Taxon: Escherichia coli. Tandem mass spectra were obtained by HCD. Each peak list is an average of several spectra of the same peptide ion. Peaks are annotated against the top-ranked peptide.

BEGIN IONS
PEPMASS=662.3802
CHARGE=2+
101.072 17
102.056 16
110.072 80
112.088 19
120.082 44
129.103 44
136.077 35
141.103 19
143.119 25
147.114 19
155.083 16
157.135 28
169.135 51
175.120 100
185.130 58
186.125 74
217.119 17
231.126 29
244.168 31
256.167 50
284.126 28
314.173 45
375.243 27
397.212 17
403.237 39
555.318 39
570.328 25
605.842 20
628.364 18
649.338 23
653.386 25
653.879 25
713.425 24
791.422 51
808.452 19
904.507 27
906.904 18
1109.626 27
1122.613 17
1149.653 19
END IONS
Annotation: y1 +R 175.12 | y6 808.45 | y9^2 +AFI 570.33 | y10^2 +A 605.84 | b2 +LA 185.13 | b3 +A 256.17 | b4 +F 403.24 | b10 1149.65 | y5-NH3 628.36 | y6-NH3 791.42 | y7-NH3 904.51 | y9-NH3 1122.61 | a2 157.14 | a4 375.24 | parent-H2O^2 653.39 | parent-NH3^2 653.88 | imm R-NH3 112.09 | imm F 120.08 | imm Y 136.08
Proposed sequence: LAAFIYNLSRR - very high
PTMs: none
Molecular formula: C61H98N18O15
Bond coverage: 6 of 10
Source protein: Fumarate and nitrate reduction regulatory protein (fnr, P0A9E5)
Protein's organism: Escherichia coli